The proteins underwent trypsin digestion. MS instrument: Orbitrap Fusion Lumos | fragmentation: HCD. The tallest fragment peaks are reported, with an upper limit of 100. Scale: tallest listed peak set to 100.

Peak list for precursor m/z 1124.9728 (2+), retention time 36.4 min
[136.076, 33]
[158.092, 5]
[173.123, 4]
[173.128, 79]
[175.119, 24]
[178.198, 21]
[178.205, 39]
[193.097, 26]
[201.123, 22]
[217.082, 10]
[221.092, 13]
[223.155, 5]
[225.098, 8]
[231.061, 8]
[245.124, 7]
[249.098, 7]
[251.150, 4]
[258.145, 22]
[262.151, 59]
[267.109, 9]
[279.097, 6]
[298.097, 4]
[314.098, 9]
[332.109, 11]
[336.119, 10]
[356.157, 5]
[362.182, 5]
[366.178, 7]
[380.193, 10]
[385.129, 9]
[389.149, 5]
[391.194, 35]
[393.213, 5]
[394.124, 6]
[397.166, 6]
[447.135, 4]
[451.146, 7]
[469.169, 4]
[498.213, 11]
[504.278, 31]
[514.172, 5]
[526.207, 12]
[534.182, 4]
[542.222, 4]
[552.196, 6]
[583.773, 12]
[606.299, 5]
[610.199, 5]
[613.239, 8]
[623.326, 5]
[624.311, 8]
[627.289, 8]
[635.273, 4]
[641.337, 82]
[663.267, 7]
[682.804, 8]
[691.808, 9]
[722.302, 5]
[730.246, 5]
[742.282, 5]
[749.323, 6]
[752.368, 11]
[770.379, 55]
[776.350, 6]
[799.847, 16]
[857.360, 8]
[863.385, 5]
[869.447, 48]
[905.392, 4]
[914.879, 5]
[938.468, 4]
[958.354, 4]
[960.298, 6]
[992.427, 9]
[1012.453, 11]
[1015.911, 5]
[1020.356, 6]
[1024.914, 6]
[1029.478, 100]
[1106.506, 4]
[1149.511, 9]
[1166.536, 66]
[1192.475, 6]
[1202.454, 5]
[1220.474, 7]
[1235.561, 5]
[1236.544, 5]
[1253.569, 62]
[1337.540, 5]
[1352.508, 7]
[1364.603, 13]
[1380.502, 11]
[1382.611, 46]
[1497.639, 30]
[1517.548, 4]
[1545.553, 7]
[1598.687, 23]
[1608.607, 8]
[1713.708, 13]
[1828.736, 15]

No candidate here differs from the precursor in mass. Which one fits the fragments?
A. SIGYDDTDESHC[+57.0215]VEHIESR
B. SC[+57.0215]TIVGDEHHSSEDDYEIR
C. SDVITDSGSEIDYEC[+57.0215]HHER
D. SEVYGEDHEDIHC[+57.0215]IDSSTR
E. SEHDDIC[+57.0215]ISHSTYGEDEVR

A
Matched b and y ions per candidate: 28 for A, 1 for B, 2 for C, 4 for D and 3 for E.

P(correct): 99%
Labelled peaks: 136.076 -> Imm-Y, 158.092 -> y1-NH3, 173.128 -> a2, 175.119 -> y1, 193.097 -> GY-CO internal, 201.123 -> b2, 217.082 -> DT internal, 221.092 -> GY internal, 223.155 -> HI-CO internal, 225.098 -> SH internal, 231.061 -> DD internal, 245.124 -> y2-NH3, 249.098 -> EH-H2O internal, 251.150 -> HI internal, 258.145 -> b3, 262.151 -> y2, 267.109 -> EH internal, 279.097 -> YD internal, 298.097 -> HC[+57.0215] internal, 314.098 -> DDT-H2O internal, 332.109 -> DDT internal, 336.119 -> GYD internal, 362.182 -> EHI-H2O internal, 366.178 -> VEH internal, 380.193 -> EHI internal, 385.129 -> SHC[+57.0215] internal, 389.149 -> C[+57.0215]VE internal, 391.194 -> y3, 394.124 -> YDD internal, 397.166 -> HC[+57.0215]V internal, 447.135 -> DDTD internal, 451.146 -> GYDD internal, 469.169 -> DESH internal, 504.278 -> y4, 514.172 -> ESHC[+57.0215] internal, 526.207 -> HC[+57.0215]VE internal, 583.773 -> y9^2, 623.326 -> y5-H2O, 624.311 -> y5-NH3, 627.289 -> y10^2, 641.337 -> y5, 682.804 -> y11-H2O^2, 691.808 -> y11^2, 749.323 -> y12^2, 752.368 -> y6-H2O, 770.379 -> y6, 799.847 -> y13^2, 857.360 -> y14^2, 869.447 -> y7, 914.879 -> y15^2, 1012.453 -> y8-NH3, 1015.911 -> y17-H2O^2, 1024.914 -> y17^2, 1029.478 -> y8, 1149.511 -> y9-NH3, 1166.536 -> y9, 1192.475 -> a11, 1202.454 -> b11-H2O, 1220.474 -> b11, 1235.561 -> y10-H2O, 1236.544 -> y10-NH3, 1253.569 -> y10, 1352.508 -> a12, 1364.603 -> y11-H2O, 1380.502 -> b12, 1382.611 -> y11, 1497.639 -> y12, 1598.687 -> y13, 1608.607 -> b14, 1713.708 -> y14, 1828.736 -> y15